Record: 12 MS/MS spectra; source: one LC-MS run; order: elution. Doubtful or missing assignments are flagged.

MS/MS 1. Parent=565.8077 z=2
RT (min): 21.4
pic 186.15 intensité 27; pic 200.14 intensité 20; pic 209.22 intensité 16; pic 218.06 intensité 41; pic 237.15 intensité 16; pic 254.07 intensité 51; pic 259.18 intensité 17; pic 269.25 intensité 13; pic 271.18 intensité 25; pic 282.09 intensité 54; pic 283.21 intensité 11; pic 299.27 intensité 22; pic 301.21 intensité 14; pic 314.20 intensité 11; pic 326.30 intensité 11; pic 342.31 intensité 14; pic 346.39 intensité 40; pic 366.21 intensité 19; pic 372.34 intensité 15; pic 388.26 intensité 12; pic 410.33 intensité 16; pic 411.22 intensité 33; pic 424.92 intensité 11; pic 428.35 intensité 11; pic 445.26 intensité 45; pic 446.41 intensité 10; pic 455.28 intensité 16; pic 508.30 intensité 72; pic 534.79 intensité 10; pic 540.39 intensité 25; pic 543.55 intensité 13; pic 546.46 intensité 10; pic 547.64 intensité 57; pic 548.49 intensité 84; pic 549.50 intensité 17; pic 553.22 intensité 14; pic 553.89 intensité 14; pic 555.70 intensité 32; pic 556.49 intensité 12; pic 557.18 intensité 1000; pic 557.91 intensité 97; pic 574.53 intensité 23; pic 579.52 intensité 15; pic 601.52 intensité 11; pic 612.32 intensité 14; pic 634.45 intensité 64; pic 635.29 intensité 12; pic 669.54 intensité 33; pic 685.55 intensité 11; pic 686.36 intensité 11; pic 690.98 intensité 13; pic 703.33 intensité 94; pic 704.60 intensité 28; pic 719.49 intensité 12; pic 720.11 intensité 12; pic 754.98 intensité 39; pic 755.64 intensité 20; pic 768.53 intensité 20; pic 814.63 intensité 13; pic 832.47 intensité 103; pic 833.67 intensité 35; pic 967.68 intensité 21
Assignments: y2 +AK = 218.06, y3 +K = 346.39, y4 +V = 445.26, y5 +E = 574.53, y6 +E = 703.33, y7 +E = 832.47, b1 +(cam)-Q = 186.15, b2 +L = 299.27, b2-NH3 = 282.09, b3-NH3 = 411.22, b4-NH3 = 540.39, b8-NH3 = 967.68, a2 = 271.18, y4 iso1 = 446.41, y7 iso1 = 833.67
Best match: (cam)-QLEEEVKAK (confidence 0.85)
Mods: carbamidomethylation on the N-terminus; Monoisotopic mass: 1129.5979 Da

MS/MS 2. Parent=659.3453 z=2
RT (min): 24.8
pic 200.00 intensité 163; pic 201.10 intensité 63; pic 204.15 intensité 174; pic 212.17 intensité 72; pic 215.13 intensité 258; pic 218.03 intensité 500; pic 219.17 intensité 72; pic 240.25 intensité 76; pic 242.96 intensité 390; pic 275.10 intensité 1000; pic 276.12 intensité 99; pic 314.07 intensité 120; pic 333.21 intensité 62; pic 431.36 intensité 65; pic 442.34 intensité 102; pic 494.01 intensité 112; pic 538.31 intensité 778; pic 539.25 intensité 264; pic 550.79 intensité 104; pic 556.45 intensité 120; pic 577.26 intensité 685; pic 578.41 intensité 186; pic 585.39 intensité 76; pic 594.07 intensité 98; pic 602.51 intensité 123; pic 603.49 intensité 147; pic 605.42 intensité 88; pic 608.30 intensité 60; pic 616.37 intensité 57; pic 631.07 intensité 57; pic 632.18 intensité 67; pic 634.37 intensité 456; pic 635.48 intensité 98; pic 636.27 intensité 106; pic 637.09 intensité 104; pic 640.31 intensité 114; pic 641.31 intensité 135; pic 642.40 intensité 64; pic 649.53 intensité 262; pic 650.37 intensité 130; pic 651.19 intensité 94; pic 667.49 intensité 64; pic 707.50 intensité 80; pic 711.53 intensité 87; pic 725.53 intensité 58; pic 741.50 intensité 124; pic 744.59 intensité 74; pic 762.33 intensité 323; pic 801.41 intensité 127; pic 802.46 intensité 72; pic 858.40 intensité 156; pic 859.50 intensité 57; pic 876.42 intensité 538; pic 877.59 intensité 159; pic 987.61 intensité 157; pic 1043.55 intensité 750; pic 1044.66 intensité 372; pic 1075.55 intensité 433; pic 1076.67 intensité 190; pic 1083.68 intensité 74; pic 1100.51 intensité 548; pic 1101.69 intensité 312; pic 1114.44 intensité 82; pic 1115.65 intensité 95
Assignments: y2 +AK = 218.03, y3 +D = 333.21, y5 +PF = 577.26, y6 +K(cam) = 762.33, y7 +N = 876.42, y9 +AQ = 1075.55, b2 +IE = 242.96, b3 +A = 314.07, b4 +Q = 442.34, b6 +NK(cam) = 741.50, b9 +PFD = 1100.51, b9 2+ = 550.79, y7-H2O = 858.40, a2 = 215.13, y9 2+ or b5-H2O = 538.31, y5 iso1 = 578.41, y7 iso1 = 877.59, y9 iso1 = 1076.67, b9 iso1 = 1101.69
Best match: IEAQNK(cam)PFDAK (confidence 0.70)

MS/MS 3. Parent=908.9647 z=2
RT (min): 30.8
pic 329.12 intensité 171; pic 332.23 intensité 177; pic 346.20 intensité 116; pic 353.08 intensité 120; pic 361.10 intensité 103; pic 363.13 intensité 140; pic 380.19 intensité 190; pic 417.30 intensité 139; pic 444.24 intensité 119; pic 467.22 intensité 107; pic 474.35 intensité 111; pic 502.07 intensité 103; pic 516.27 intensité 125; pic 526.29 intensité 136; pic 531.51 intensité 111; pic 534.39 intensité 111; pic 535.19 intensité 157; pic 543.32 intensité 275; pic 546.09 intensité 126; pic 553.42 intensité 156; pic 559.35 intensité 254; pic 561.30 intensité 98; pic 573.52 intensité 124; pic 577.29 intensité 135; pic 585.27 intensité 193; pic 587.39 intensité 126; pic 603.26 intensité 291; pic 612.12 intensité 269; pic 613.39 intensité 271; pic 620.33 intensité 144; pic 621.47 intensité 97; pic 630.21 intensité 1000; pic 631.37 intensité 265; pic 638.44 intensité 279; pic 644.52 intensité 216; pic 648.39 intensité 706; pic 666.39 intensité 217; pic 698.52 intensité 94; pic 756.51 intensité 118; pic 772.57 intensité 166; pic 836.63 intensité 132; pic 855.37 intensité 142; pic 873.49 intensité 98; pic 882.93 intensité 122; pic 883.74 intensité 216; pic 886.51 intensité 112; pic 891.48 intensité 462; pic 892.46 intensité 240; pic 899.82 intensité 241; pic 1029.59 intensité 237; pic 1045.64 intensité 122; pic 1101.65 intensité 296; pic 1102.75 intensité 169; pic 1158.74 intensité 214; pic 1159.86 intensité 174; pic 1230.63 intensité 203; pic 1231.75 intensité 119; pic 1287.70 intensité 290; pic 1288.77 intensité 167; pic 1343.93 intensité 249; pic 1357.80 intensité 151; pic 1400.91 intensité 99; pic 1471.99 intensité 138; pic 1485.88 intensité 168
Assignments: -
Best match: none found

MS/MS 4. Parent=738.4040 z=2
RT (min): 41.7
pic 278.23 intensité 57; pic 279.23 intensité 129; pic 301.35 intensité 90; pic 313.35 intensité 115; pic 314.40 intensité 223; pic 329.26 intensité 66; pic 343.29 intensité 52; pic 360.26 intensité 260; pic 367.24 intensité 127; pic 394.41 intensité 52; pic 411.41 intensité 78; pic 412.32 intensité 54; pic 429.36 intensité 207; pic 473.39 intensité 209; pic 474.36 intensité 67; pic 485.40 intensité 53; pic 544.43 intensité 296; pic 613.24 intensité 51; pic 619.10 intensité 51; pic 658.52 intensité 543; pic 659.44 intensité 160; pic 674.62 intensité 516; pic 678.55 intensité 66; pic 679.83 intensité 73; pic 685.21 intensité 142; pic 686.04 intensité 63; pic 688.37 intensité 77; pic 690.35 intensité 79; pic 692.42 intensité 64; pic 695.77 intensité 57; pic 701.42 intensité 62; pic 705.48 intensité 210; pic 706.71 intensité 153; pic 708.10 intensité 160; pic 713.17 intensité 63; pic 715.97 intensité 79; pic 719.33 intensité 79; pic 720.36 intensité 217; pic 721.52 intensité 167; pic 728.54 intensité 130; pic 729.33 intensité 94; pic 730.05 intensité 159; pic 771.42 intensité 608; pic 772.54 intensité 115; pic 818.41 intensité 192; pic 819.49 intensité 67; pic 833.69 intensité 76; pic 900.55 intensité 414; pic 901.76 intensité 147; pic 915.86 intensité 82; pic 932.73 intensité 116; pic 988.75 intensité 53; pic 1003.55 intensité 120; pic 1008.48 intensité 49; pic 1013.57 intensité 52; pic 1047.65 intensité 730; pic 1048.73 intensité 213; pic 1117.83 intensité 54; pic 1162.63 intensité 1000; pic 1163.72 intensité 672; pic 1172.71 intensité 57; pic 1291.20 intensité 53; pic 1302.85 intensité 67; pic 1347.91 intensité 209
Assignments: y3 +NAR = 360.26, y4 +L = 473.39, y5 +A = 544.43, y6 +N = 658.52, y7 +L = 771.42, y8 +E = 900.55, y9 +F = 1047.65, y10 +D = 1162.63, y11 +K(cam) = 1347.91, y11 2+ = 674.62, b2 +KK(cam) = 314.40, b3 +D = 429.36, b5 +FE = 705.48, b6 +L = 818.41, b7 +N = 932.73, b8 +A = 1003.55, y3-NH3 = 343.29, b3-H2O = 411.41, b5-NH3 = 688.37, y4 iso1 = 474.36, y6 iso1 = 659.44, y7 iso1 = 772.54, b6 iso1 = 819.49, y9 iso1 = 1048.73, y10 iso1 = 1163.72
Best match: KK(cam)DFELNALNAR (confidence 0.70)

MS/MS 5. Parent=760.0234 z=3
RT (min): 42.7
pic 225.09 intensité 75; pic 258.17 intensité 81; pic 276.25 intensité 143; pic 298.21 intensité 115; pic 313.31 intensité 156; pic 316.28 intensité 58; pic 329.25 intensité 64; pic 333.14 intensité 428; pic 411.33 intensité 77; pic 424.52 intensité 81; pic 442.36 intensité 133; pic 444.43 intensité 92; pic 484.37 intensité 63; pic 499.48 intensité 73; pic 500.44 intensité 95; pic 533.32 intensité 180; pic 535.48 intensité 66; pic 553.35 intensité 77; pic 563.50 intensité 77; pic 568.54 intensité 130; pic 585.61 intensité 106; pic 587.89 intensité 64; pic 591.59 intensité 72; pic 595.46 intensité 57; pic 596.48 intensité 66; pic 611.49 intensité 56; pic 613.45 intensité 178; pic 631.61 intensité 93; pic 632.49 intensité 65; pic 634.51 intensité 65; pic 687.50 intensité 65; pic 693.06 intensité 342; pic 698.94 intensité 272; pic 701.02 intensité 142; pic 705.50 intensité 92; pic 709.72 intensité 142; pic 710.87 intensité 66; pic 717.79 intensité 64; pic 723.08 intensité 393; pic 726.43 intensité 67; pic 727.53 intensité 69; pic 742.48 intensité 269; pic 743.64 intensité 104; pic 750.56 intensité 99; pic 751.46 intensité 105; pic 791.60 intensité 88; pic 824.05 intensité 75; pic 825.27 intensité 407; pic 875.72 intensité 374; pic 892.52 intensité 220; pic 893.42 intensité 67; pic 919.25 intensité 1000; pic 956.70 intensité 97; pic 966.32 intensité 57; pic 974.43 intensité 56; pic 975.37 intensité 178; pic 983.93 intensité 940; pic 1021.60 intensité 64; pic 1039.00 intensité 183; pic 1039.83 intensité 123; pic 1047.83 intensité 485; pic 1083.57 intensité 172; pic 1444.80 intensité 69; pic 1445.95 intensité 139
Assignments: y2 +EK = 276.25, y9 2+ = 587.89, y13 2+ = 825.27, y14 2+ +T = 875.72, y15 2+ +S = 919.25, y16 2+ +E = 983.93, y17 2+ +Q = 1047.83, y17 3+ = 698.94, b3 +LAQ = 313.31, b4 +E = 442.36, b9 = 975.37, b14 2+ = 824.05, y2-H2O = 258.17, y6-H2O = 742.48, y12-H2O 2+ = 750.56, y11-H2O 2+ or y17-H2O 3+ = 693.06, y6-H2O iso1 = 743.64
Best match: LAQESTMDVENDK(cam)QQLDEK (confidence 0.40); or LAQESTMDVEND(cam)KQQLDEK (confidence 0.25); or LAQESTMDVE(cam)NDKQQLDEK (confidence 0.05)

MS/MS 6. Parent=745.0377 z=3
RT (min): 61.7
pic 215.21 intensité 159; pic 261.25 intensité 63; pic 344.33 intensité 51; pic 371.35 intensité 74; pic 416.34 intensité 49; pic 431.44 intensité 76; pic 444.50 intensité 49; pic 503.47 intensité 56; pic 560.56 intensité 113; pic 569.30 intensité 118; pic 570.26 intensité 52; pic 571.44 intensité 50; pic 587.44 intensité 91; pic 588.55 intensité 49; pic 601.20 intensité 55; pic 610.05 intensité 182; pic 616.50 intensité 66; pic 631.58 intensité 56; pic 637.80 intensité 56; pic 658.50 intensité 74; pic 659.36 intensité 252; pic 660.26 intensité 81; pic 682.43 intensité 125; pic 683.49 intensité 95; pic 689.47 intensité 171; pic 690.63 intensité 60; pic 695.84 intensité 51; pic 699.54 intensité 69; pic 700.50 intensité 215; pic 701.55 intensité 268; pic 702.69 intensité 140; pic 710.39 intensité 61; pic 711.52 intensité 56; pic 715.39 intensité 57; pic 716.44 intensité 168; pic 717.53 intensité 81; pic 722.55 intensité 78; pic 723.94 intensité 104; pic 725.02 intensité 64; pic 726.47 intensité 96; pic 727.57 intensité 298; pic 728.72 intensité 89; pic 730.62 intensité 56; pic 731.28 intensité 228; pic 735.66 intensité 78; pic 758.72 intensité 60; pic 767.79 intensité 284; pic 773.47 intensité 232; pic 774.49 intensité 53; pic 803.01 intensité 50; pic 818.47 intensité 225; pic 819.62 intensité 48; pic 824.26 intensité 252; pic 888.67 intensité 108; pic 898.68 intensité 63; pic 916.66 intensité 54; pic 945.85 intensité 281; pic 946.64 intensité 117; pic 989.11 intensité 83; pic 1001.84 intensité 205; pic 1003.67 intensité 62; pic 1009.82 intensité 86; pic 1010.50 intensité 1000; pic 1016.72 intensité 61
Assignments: y3 +QQR = 431.44, y4 +E = 560.56, y5 +E = 689.47, y6 +E = 818.47, y9 2+ +K(carb)TK = 610.05, y10 2+ +V = 659.36, y11 2+ +E = 723.94, y12 2+ +S = 767.79, y13 2+ +L = 824.26, y15 2+ +DQ = 945.85, b2 +TL = 215.21, b3 +E = 344.33, b5 +DQ = 587.44, b6 +L = 700.50, b8 +SE = 916.66, b5-H2O = 569.30, b6-H2O = 682.43, b12-H2O 2+ = 699.54, b5-H2O iso1 = 570.26, y5 iso1 = 690.63, y6 iso1 = 819.62
Best match: TLEDQLSEVK(carb)TKEEEQQR (confidence 0.45); or TLEDQLSEVKTK(carb)EEEQQR (confidence 0.40)
Source protein: Myosin-4 (Myh4, Q5SX39); Species: Mus musculus

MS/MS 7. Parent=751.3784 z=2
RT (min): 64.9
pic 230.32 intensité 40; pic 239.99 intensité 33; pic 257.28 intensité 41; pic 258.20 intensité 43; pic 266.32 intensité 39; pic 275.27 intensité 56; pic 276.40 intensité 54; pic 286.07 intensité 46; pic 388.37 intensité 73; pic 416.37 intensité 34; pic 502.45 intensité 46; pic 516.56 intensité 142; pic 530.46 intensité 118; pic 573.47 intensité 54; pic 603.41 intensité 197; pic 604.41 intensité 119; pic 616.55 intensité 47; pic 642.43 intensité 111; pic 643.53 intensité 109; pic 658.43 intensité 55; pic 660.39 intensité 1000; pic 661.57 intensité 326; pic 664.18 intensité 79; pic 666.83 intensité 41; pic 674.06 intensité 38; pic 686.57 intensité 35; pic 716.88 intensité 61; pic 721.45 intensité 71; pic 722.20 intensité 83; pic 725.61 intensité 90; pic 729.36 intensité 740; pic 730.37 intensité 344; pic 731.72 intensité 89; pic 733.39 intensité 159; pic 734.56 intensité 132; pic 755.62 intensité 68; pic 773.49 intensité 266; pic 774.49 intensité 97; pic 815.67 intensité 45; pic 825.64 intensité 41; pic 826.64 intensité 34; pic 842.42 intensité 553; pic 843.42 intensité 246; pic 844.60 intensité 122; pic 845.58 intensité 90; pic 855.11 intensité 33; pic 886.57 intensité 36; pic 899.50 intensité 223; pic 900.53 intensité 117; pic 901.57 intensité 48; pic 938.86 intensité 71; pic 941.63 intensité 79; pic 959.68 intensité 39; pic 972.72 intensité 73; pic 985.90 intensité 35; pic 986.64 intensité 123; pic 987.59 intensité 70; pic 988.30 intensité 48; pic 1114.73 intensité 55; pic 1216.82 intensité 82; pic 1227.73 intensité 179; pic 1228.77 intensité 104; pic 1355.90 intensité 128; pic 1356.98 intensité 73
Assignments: y2 +QK = 275.27, y3 +L = 388.37, y4 +Q = 516.56, y5 +S = 603.41, y6 +G = 660.39, y7 +L = 773.49, y9 +QA = 972.72, y11 +DE = 1216.82, b2 +(carb)-IE = 286.07, b4 +DE = 530.46, b5 +Q = 658.43, b6 +A = 729.36, b7 +L = 842.42, b8 +G = 899.50, b9 +S = 986.64, b10 +Q = 1114.73, b11 +L = 1227.73, b12 +Q = 1355.90, y2-H2O = 257.28, y6-H2O = 642.43, y7-H2O = 755.62, b7-NH3 = 825.64, a4 = 502.45, y6 iso1 = 661.57, b6 iso1 = 730.37, y7 iso1 = 774.49, b7 iso1 = 843.42, b8 iso1 = 900.53, b9 iso1 = 987.59, b11 iso1 = 1228.77, b12 iso1 = 1356.98
Best match: (carb)-IEDEQALGSQLQK (confidence 0.90)
Mods: carbamylation on the N-terminus; Monoisotopic mass: 1500.7420 Da; Source protein: Myosin-7 (Myh7, Q91Z83); Species: Mus musculus

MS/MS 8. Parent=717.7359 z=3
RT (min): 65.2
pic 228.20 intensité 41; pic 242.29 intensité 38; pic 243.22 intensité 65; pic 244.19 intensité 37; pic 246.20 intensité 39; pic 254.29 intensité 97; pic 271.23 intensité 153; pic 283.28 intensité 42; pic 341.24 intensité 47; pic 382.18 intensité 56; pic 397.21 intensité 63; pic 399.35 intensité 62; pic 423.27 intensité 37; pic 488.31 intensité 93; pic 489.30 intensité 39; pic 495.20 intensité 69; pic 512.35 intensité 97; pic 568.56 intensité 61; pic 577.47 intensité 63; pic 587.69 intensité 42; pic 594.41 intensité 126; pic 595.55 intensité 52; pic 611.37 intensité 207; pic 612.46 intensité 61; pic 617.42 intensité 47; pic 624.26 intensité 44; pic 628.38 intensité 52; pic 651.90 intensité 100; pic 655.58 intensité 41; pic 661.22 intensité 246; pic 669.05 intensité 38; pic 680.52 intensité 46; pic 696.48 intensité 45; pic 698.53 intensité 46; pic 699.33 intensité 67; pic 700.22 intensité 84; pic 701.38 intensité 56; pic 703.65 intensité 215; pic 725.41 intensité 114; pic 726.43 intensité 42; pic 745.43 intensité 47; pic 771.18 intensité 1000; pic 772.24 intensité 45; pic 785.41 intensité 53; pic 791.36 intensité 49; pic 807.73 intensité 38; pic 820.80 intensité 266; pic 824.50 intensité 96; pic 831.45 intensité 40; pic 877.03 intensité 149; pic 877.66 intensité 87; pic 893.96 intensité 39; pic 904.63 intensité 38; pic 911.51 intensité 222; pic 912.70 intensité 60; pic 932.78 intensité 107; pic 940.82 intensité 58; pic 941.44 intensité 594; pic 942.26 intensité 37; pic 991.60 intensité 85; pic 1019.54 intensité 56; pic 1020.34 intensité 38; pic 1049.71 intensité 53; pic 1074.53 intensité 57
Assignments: y2 +AR = 246.20, y4 +EL = 488.31, y5 +E = 617.42, y6 +Q = 745.43, y13 2+ = 771.18, y14 2+ +V = 820.80, y15 2+ +L = 877.03, y16 2+ +Q = 941.44, b2 +(carb)-VK = 271.23, b3 +Q = 399.35, b4 +L = 512.35, b5 +V = 611.37, b7 +PV = 807.73, y2-H2O = 228.20, y3-H2O = 341.24, b2-NH3 = 254.29, b5-NH3 = 594.41, a2 = 243.22, y4 iso1 = 489.30, b5-NH3 iso1 = 595.55, b5 iso1 = 612.46
Best match: (carb)-VKQLVPVRDQSLQEELAR (confidence 0.75); or VK(carb)QLVPVRDQSLQEELAR (confidence 0.10)
Source protein: Alpha-actinin-2 (Actn2, Q9JI91); Species: Mus musculus

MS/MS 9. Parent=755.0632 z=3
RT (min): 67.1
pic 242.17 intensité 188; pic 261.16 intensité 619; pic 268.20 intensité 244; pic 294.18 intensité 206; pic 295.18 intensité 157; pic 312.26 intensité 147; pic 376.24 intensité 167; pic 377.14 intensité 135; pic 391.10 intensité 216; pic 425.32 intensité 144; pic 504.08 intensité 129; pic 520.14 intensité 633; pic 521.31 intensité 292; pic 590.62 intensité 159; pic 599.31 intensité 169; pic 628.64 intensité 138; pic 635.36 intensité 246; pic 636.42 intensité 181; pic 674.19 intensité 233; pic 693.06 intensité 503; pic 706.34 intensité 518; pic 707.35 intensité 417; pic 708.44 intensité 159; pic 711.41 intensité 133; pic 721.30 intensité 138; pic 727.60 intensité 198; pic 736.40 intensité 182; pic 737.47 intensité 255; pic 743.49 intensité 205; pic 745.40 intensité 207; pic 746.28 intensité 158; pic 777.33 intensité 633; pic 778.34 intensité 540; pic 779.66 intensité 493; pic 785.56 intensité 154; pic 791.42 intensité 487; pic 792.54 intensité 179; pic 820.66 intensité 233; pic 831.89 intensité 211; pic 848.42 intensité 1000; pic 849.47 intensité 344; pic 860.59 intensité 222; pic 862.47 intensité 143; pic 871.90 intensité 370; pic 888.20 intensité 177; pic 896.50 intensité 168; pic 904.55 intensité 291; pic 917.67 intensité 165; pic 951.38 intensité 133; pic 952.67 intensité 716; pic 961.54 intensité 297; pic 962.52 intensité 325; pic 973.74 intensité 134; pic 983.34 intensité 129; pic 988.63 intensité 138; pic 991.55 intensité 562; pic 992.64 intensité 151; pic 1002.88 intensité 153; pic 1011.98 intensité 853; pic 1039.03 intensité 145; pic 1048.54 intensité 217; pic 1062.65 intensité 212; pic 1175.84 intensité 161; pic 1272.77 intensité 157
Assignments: -
Best match: unknown

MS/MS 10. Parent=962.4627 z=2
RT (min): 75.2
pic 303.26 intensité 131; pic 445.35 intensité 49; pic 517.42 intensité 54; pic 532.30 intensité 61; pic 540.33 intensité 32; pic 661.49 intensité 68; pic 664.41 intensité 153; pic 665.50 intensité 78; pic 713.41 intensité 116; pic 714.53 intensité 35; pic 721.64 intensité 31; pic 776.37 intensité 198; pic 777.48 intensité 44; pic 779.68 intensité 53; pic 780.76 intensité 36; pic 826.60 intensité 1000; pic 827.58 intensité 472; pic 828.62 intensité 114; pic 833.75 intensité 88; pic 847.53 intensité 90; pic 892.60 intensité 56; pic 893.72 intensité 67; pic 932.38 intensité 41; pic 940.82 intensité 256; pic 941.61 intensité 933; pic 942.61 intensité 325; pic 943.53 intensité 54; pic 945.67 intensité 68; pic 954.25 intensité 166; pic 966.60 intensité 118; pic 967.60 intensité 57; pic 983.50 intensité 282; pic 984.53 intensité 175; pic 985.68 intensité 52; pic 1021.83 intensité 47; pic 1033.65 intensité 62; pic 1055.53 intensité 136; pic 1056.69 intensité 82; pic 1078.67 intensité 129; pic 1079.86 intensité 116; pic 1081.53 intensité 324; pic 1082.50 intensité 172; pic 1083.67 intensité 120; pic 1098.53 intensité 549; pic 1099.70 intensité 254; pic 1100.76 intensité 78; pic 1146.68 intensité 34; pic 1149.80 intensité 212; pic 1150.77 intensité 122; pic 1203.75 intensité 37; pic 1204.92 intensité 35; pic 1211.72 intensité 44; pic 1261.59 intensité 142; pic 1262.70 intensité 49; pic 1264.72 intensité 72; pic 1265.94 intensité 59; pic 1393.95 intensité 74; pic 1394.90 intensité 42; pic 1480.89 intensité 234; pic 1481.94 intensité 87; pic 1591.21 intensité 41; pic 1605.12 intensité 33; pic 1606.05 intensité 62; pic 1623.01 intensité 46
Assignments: y2 +QR = 303.26, y6 = 713.41, y7 +L = 826.60, y8 +D = 941.61, y10 +FD = 1203.75, b8 = 983.50, b9 +D = 1098.53, b10 +L = 1211.72, b8-NH3 = 966.60, b9-NH3 = 1081.53, y6 iso1 = 714.53, y7 iso1 = 827.58, y8 iso1 = 942.61, b8-NH3 iso1 = 967.60, b8 iso1 = 984.53, b9-NH3 iso1 = 1082.50, b9 iso1 = 1099.70, y10 iso1 = 1204.92
Best match: (carb)-AYTGREFDDLPLAEQR (confidence 0.30)

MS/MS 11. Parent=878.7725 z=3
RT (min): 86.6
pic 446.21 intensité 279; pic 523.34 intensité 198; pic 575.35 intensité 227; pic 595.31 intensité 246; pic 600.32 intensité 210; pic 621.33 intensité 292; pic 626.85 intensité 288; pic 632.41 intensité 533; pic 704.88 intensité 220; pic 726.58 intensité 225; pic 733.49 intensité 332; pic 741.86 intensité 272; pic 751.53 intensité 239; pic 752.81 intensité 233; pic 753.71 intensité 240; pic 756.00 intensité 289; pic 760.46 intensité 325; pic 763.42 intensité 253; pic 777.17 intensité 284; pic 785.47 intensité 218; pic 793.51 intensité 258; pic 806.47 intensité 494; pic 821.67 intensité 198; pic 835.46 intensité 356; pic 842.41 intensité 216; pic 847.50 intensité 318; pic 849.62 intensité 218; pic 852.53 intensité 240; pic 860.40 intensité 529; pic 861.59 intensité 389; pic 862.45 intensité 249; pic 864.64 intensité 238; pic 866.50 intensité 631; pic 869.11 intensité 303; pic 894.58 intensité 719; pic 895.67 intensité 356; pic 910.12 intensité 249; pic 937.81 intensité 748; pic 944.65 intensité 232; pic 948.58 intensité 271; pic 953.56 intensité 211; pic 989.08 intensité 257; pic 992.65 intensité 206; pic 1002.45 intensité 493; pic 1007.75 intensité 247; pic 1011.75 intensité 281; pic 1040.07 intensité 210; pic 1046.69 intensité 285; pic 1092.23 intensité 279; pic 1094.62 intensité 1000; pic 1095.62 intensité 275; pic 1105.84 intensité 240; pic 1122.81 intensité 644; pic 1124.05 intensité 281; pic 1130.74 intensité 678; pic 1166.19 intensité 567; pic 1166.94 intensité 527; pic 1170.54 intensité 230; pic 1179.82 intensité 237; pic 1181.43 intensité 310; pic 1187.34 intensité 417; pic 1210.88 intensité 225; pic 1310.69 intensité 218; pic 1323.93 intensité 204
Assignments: y6 = 793.51, y7 +T = 894.58, y8 +I = 1007.75, y9 +D = 1122.81, y12 +GGS = 1323.93, y17 2+ = 937.81, y18 2+ +K = 1002.45, y20 2+ +AW = 1130.74, y21 2+ +L = 1187.34, b4 = 446.21, b5 +W = 632.41, b6 +K = 760.46, b21 2+ = 1166.19, y7 iso1 = 895.67
Best match: C(cam)TLAWKPPLQ(deam)DGGSDITNYIVER (confidence 0.45); or C(cam)TLAWKPPLQDGGSDITNYIVER selected as M+1 (confidence 0.40); or C(cam)TLAWKPPLQDGGSDITN(deam)YIVER (confidence 0.05)
Source protein: Titin (Ttn, A2ASS6); Species: Mus musculus

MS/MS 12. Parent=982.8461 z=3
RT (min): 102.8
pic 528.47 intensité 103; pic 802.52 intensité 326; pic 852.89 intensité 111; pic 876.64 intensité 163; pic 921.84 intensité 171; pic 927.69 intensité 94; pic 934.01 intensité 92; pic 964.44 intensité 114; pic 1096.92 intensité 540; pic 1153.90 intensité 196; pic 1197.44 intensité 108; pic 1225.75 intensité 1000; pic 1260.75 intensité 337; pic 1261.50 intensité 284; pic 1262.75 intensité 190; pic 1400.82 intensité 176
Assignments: y13 2+ = 802.52, y18 2+ = 1096.92, y22 2+ = 1260.75, b24 2+ = 1261.50
Best match: LAAGLAGSLEEQMAGLRQQEQNIINYK selected as M+1 (confidence 0.35); or LAAGLAGSLEEQMAGLRQQEQNIIN(deam)YK (confidence 0.05); or LAAGLAGSLEEQMAGLRQQEQN(deam)IINYK (confidence 0.05)

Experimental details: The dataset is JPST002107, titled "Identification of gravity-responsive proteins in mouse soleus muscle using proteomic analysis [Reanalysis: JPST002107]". In terms of species, the sample is from Mus musculus. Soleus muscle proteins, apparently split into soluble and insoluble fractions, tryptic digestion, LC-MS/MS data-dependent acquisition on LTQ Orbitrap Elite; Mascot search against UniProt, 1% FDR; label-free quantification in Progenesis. Protease: trypsin. Acquisition: CID on LTQ Orbitrap Elite. Fragment m/z values are accurate only to about 0.5.